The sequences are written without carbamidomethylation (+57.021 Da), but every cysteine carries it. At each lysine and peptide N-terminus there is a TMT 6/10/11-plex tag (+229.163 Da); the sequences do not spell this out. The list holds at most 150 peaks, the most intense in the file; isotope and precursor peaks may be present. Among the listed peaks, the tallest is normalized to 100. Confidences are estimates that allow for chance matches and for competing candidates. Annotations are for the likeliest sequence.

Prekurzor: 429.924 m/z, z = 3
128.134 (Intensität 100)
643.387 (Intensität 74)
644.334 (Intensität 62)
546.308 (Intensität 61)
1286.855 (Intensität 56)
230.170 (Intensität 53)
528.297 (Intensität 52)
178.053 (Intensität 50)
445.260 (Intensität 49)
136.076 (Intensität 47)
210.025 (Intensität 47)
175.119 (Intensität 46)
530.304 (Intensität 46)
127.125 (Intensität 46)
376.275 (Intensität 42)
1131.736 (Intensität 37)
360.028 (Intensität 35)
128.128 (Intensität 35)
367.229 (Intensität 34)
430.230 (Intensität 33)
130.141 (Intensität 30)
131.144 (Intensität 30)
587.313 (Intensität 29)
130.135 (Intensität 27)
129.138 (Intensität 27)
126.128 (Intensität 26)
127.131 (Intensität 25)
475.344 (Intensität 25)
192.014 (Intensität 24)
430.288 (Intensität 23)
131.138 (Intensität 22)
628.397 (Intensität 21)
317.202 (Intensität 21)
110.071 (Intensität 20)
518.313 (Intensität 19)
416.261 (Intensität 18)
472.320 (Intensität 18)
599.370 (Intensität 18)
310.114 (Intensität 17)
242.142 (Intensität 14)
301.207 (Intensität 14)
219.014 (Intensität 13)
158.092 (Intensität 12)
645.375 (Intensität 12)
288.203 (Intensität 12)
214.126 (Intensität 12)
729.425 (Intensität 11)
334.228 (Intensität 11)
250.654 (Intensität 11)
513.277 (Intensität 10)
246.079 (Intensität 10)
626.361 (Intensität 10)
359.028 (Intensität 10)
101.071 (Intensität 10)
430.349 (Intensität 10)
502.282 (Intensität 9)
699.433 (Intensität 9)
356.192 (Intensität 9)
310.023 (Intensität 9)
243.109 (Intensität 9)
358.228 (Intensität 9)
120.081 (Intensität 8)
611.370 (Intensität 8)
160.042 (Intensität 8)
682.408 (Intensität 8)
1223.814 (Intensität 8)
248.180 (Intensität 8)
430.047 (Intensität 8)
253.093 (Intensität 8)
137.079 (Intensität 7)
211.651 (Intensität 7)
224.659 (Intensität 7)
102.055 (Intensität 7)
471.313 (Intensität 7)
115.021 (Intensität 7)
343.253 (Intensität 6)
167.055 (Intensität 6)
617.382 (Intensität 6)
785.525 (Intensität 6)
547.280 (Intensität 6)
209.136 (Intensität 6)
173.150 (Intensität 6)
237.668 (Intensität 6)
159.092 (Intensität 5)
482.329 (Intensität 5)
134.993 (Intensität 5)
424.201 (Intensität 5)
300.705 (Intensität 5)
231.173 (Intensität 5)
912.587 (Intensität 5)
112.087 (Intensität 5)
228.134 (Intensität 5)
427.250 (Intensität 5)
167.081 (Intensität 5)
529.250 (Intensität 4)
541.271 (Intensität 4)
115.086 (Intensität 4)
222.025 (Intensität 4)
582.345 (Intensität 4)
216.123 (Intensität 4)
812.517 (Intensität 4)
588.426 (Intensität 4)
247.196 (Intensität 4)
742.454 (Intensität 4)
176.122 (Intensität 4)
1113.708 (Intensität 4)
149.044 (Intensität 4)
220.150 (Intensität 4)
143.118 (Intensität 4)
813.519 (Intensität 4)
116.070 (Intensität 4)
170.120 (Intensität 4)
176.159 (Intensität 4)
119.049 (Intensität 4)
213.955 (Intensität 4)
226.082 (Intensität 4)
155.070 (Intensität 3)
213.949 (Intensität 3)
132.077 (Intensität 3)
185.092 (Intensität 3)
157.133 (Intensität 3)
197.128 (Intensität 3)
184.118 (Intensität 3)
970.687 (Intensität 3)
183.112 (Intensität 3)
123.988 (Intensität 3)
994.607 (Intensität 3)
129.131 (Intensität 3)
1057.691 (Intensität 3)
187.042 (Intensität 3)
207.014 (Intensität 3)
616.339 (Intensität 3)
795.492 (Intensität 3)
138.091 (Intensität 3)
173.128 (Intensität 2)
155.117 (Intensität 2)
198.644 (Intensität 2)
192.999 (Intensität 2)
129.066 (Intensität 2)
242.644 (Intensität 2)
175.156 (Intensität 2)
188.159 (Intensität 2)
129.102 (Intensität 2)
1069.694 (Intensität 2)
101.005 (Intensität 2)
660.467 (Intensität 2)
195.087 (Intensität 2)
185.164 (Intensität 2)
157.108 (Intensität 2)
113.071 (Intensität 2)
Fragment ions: immonium Q = 101.071, immonium R-NH3 = 112.087, reporter ion = 126.128, reporter ion = 127.125, reporter ion = 127.131, reporter ion = 128.128, reporter ion = 128.134, reporter ion = 129.131, reporter ion = 129.138, reporter ion = 130.135, reporter ion = 130.141, reporter ion = 131.138, reporter ion = 131.144, y1-H2O = 157.108, y1-NH3 = 158.092, y1 = 175.119, y1+i = 176.122, whole tag = 230.170, whole tag+i = 231.173, y2 = 288.203, b1 = 317.202, internal LNQ = 356.192, y3 = 416.261, b2-H2O = 427.250, b2 = 445.260, y4-NH3 = 513.277, a3 = 518.313, b3-H2O = 528.297, y4 = 530.304, b3 = 546.308, a4 = 617.382, y5-NH3 = 626.361, y5 = 643.387, b4 = 645.375, y6 = 742.454
ID: SQTVLNQLR
Assignment confidence: secure, 99%
Molecular formula: C52[13C]4H99N16[15N]O17 | Calculated mass: 1286.7509 Da | Intensity explained: 44% | Backbone bonds with an ion: 8 of 8 | From protein: Epidermal growth factor receptor kinase substrate 8-like protein 2 (EPS8L2, Q9H6S3) | Location: 123-131 | Protein's organism: Homo sapiens | Measured neutral mass: 1286.750 Da | Stretches of unproven order: none

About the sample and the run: The sample comes from Homo sapiens. Conditions of this sample: material: esophageal biopsy; multiplexed: Barrett's esophagus, paired adjacent normal and non-Barrett's control biopsies. Proteins were digested with trypsin. Instrument of acquisition: Q Exactive HF-X. Peaks come from MaxQuant's processed lists, in which most multiply charged fragments are given as 1+.